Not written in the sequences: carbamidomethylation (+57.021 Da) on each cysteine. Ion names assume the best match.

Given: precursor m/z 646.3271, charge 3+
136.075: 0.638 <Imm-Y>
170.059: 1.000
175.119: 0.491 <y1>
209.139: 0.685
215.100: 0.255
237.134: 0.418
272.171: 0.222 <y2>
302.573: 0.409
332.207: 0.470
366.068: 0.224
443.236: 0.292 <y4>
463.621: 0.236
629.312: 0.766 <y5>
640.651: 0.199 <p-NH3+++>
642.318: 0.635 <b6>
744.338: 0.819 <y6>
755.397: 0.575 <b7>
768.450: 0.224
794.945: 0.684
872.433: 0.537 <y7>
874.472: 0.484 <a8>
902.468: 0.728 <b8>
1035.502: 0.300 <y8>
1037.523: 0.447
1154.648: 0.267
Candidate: LRDGAELFYKDWGNPR
P(correct): 0.99
PTMs: none
Chemical formula: C88H129N25O25
Theoretical neutral mass: 1935.9591 Da
Error: +0.2 ppm
Measured neutral mass: 1935.959 Da

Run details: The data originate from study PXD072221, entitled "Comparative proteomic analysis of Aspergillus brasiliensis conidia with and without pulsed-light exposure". Origin (species): Aspergillus brasiliensis CBS 101740. Proteins briefly migrated in SDS-PAGE, excised as a single band, cysteines alkylated, trypsin digested; label-free LC-MS/MS on a Q Exactive HF. Conditions of this sample: strain: CBS 101740; material: conidia; treatment: pulsed light; dose: 1.24 J/cm2. The protein sample was treated with trypsin for digestion. Instrument = Q Exactive HF.